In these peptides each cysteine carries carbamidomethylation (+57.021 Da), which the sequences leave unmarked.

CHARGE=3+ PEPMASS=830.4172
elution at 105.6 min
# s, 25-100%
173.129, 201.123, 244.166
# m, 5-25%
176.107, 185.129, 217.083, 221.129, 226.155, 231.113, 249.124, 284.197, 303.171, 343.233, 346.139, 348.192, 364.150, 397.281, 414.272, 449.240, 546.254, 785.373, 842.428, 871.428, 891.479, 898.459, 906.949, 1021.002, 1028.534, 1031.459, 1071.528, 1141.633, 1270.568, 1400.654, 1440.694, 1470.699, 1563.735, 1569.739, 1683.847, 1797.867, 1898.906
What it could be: {"SLFTDLEAE(+14.02)NDVLHCVAFAVPK": "weak", "SLFTDLEAEND(+14.02)VLHCVAFAVPK": "very weak"}
From protein: Alpha-2-macroglobulin (A2M, P01023)
Neutral mass: 2488.230 Da
Annotation (best match): 244.166 y2, 173.129 a2, 201.123 b2, 364.150 int(FTD), 226.155 y2-18, 1028.534 y9, 348.192 b3, 249.124 int(FT), 842.428 y15^2, 221.129 int(FT-28), 346.139 int(FTD-18), 343.233 y3, 1141.633 y10, 906.949 y16^2, 891.479 y8, 231.113 int(FT-18), 1021.002 y18^2, 217.083 int(TD), 449.240 b4, 1071.528 y19^2, 546.254 b5-18, 1683.847 y15, 414.272 y4

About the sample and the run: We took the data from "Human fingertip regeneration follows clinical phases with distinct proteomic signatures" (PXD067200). organism=Homo sapiens. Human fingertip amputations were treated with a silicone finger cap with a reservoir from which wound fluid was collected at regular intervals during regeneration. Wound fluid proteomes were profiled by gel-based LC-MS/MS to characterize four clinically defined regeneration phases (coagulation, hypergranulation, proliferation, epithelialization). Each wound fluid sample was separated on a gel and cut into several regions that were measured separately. Recorded for this sample: material: wound fluid; clinical group: fingertip amputation wound; treatment: silicone finger cap. Protein cleavage by trypsin. Instrument of acquisition: Q Exactive HF.